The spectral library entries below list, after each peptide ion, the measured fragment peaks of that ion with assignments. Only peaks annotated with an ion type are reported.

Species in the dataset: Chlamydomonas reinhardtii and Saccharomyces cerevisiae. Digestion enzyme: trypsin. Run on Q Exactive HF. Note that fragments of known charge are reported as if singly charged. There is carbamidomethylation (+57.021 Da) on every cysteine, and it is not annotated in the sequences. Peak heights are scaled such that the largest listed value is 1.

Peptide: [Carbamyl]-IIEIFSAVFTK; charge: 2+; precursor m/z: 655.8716
120.081   0.18 "imm(F)"
129.102   1.00 "a1"
157.097   0.95 "b1"
248.162   0.19 "y2"
270.181   0.82 "b2"
356.217   0.15 "int IEI"
395.228   0.49 "y3"
399.224   0.55 "b3"
405.216   0.13 "int FSAV"
494.297   0.19 "y4"
652.369   0.19 "y6"
799.433   0.67 "y7"
912.521   0.34 "y8"
1041.558   0.36 "y9"
1154.643   0.14 "y10"
How sure: 90%

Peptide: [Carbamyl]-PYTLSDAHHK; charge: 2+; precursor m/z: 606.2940
84.081   0.24 "imm(K-NH3)"
86.097   0.33 "imm(L/I)"
110.072   0.27 "imm(H)"
113.071   0.46 "a1"
129.102   0.51 "y1-H2O"
130.087   0.17 "y1-NH3"
136.076   0.42 "imm(Y)"
141.066   1.00 "b1"
147.113   0.29 "y1"
173.129   0.09 "int LS-CO"
187.145   0.08 "int TL-CO"
197.129   0.09 "int TL-H2O"
201.124   0.12 "int LS"
215.140   0.10 "int TL"
237.124   0.19 "int YT-CO"
265.117   0.10 "int YT"
266.161   0.13 "y2-H2O"
276.135   0.38 "a2"
284.172   0.27 "y2"
387.165   0.56 "b3-H2O"
405.176   0.39 "b3"
421.229   0.09 "y3"
492.267   0.22 "y4"
500.252   0.09 "b4-H2O"
694.328   0.66 "y6"
807.410   0.38 "y7"
908.457   0.46 "y8"
1071.528   0.17 "y9"
How sure: 90%

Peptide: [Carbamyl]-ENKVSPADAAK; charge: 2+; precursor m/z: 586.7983
84.045   0.05 "imm(E-H2O)"
84.081   0.30 "imm(K-NH3)"
87.056   0.05 "imm(N)"
102.055   0.09 "imm(E)"
129.102   1.00 "y1-H2O"
130.087   0.18 "y1-NH3"
145.061   0.06 "a1"
147.113   0.38 "y1"
173.056   0.20 "b1"
201.123   0.10 "y2-NH3"
218.150   0.11 "y2"
284.125   0.08 "int PAD"
289.188   0.14 "y3"
342.217   0.04 "int NKV"
355.161   0.07 "int PADA"
404.218   0.04 "y4"
497.238   0.06 "b4-NH3"
514.263   0.06 "b4"
572.304   0.36 "y6"
578.286   0.07 "precursor-NH3 2+"
601.293   0.05 "b5"
659.336   0.70 "y7"
758.405   0.50 "y8"
886.501   0.08 "y9"
1000.547   0.10 "y10"
How sure: 90%